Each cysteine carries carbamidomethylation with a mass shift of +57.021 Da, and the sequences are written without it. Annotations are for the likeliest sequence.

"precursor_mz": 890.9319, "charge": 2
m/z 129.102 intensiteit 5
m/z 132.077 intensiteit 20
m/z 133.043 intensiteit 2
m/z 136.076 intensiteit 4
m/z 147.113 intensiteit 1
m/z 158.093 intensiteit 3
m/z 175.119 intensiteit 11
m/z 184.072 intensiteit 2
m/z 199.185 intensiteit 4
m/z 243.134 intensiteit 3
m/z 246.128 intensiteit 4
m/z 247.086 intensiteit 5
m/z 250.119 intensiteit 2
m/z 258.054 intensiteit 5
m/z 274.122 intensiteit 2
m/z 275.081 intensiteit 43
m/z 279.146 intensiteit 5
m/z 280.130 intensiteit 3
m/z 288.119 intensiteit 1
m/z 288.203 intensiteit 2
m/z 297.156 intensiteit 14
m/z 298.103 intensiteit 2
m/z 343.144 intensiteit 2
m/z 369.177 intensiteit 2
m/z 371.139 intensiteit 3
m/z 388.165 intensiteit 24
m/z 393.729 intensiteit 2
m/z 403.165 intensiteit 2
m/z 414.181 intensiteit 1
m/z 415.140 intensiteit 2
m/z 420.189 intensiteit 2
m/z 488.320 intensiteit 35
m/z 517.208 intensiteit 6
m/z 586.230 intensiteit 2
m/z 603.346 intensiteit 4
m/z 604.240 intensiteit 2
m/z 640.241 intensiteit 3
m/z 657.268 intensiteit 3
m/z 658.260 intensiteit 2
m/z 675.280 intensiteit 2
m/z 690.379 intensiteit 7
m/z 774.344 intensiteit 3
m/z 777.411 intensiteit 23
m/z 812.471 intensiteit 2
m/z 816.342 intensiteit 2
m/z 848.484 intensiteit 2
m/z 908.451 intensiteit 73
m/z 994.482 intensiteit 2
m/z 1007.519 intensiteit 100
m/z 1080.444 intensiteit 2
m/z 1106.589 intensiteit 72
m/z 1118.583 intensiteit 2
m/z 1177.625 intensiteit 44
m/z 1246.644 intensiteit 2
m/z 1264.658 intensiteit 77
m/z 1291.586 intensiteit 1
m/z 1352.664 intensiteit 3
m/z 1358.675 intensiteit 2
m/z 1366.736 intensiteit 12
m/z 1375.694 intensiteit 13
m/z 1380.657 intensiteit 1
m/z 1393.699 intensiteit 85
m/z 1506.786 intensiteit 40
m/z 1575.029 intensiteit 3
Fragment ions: y1 +R at 175.119, y2 +I at 288.203, y4 +SI at 488.320, y5 +D at 603.346, y6 +S at 690.379, y7 +S at 777.411, y8 +M at 908.451, y9 +V at 1007.519, y10 +V at 1106.589, y11 +A at 1177.625, y12 +S at 1264.658, y13 +E at 1393.699, y14 +I at 1506.786, b2 +NC at 275.081, b3 +I at 388.165, b4 +E at 517.208, b5 +S at 604.240, b6 +A at 675.280, b7 +V at 774.344, y1-17 at 158.093, y12-18 at 1246.644, y13-18 at 1375.694, b2-17 at 258.054, b3-17 at 371.139, b5-18 at 586.230, b6-18 at 657.268, a2 at 247.086, int(IE) at 243.134, int(CI-28) at 246.128, int(CI) at 274.122, int(ESA) at 288.119, int(CIE) at 403.165, C(cam) immonium at 133.043
Peptide candidates:
#1 NCIESAVVMSSDSIIR (very high)
From protein: Fused response regulator of ato opeon, in two-component system with AtoS: response regulator sigma54 interaction protein (atoC, A0A0B7GZQ0)
Protein positions: 365-380

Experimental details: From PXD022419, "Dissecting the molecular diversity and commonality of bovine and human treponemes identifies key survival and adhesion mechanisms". Sample conditions: organism: Treponema phagedenis; material: cell pellet. Digestion protease: trypsin. Instrument | Q Exactive.